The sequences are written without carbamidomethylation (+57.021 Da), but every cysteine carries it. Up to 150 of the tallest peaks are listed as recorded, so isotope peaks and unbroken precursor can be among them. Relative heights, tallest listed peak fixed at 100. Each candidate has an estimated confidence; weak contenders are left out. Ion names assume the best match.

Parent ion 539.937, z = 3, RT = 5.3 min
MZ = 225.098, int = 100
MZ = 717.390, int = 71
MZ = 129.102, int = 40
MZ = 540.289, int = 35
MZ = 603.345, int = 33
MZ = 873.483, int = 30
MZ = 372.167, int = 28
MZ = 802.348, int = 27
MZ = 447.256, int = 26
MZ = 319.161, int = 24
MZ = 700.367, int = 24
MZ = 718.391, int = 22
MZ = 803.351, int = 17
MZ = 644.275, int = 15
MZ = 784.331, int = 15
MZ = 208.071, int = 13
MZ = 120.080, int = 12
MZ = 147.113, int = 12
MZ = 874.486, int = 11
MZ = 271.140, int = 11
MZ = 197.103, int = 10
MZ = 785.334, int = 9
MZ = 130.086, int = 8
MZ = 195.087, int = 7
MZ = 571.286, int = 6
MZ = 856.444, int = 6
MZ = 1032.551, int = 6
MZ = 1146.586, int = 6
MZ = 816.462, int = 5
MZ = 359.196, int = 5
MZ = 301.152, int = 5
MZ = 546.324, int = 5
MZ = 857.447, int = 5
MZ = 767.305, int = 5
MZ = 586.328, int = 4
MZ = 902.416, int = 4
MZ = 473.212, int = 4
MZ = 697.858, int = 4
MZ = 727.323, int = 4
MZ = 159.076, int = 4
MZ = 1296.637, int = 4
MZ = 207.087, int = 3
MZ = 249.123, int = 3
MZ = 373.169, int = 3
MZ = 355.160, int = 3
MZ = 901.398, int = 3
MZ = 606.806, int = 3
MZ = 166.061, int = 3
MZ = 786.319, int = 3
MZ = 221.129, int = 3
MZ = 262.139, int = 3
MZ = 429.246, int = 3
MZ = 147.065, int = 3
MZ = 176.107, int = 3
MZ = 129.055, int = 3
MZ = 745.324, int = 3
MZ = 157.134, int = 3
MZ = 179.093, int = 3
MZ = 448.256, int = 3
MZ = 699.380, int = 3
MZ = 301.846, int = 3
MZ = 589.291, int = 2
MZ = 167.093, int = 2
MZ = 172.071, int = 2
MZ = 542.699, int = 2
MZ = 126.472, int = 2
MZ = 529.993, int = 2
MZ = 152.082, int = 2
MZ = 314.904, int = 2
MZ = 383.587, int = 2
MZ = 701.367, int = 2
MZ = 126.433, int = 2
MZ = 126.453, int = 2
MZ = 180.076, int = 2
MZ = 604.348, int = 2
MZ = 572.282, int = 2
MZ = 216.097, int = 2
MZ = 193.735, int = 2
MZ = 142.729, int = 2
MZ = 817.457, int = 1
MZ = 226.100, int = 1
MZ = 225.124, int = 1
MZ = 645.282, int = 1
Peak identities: 147.113 y1, 262.139 y2, 319.161 y3, 447.256 y4, 546.324 y5, 603.345 y6, 717.390 y7, 359.196 y7++, 816.462 y8, 873.483 y9, 225.098 b2, 372.167 b3, 473.212 b4, 644.275 b6, 745.324 b7, 802.348 b8, 129.102 y1-H2O, 130.086 y1-NH3, 301.152 y3-H2O, 429.246 y4-H2O, 699.380 y7-H2O, 700.367 y7-NH3, 856.444 y9-NH3, 207.087 b2-H2O, 727.323 b7-H2O, 784.331 b8-H2O, 197.103 a2, 159.076 int. GT, 172.071 int. NG, 216.097 int. TN, 221.129 int. FT-CO, 249.123 int. FT, 271.140 int. GVN, 120.080 F immonium, 226.100 b2 isotope, 373.169 b3 isotope, 448.256 y4 isotope, 604.348 y6 isotope, 645.282 b6 isotope, 701.367 y7-NH3 isotope, 718.391 y7 isotope, 785.334 b8-H2O isotope, 803.351 b8 isotope, 857.447 y9-NH3 isotope, 874.486 y9 isotope
Best candidate: SHFTNGTGVNGVKGDK
Probability correct: 0.99
Lower-ranked matches: none
Mods: none; Matched intensity: 80%; Bonds covered: 13 of 15; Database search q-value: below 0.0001; Protein match: Uncharacterized protein (SMACR_03465, A0A8S8ZXP4); Position in protein: 1369-1384; Protein's organism: Sordaria macrospora; Neutral mass: 1616.789 Da

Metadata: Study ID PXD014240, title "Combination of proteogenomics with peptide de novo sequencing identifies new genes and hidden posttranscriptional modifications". The sample material stems from Sordaria macrospora. Proteins were subjected to digestion with trypsin.